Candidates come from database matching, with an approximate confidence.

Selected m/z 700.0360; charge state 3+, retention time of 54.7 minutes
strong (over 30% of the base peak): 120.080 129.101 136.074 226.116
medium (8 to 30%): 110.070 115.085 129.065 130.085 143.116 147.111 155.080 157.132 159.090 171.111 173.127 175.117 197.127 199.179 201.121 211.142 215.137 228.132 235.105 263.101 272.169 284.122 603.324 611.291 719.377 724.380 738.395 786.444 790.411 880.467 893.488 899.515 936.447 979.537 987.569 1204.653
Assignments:
- imm. F, 120.080
- y1-18, 129.101
- y8, 880.467
- y1, 147.111
- y9, 979.537
- y6, 724.380
- y5, 611.291
- b2, 263.101
- y11, 1204.653
- a2, 235.105
- int. VAG, 228.132
- y1-17, 130.085
Peptide matches:
1) FDVAGFGVTPQVGVLFTSEK: high
Elemental formula: C98H148N22O29
Error: +3.8 ppm
Explained intensity: 40%
Bonds covered: 7 of 19
Neutral mass: 2097.086 Da

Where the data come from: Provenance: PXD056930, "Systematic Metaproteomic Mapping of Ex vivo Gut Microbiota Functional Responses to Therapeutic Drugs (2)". Sample details: organism: human gut metagenome; material: feces (ex vivo cultured gut microbiota). The proteins were cleaved with trypsin. Fragmentation was carried out by HCD, with Orbitrap Exploris 480 as the instrument.